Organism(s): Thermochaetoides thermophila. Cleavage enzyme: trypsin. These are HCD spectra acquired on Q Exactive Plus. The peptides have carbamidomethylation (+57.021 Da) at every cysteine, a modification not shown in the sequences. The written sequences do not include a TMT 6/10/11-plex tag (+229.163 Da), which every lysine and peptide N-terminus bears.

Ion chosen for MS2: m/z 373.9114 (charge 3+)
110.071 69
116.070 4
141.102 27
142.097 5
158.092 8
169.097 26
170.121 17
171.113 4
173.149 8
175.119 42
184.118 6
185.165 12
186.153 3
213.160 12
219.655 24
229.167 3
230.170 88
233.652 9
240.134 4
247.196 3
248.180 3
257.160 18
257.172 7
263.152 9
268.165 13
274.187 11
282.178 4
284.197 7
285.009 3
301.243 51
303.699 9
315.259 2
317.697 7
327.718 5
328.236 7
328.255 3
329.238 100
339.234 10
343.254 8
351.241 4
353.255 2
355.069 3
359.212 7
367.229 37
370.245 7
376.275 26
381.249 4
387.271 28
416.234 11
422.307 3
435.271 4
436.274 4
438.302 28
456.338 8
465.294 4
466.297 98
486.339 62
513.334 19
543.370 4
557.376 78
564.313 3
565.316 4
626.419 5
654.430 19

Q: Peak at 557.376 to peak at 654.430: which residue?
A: That is a gap of 97.054, so it matches proline (P) (residue mass 97.053).

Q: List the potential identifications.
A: VHPAVIVR (secure, 99%)

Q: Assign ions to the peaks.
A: 110.071 = imm(H); 141.102 = int(PA-CO); 158.092 = y(1)-NH3; 169.097 = int(PA); 171.113 = int(AV); 175.119 = y(1); 185.165 = int(VI-CO); 213.160 = int(VI); 230.170 = intact tag; 233.652 = b(2)++; 257.160 = y(2)-NH3; 268.165 = int(PAV); 274.187 = y(2); 282.178 = b(3)++; 284.197 = int(AVI); 301.243 = a(1); 317.697 = b(4)++; 327.718 = y(6)++; 329.238 = b(1); 367.229 = b(5)++; 370.245 = y(3)-NH3; 381.249 = int(PAVI); 387.271 = y(3); 438.302 = a(2); 466.297 = b(2); 486.339 = y(4); 557.376 = y(5); 654.430 = y(6)

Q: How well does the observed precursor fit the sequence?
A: A theoretical m/z of 373.9115 puts the error at -0.3 ppm.

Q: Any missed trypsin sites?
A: Missed cleavages: none.

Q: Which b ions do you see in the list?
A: b1, b2, b3, b4 and b5.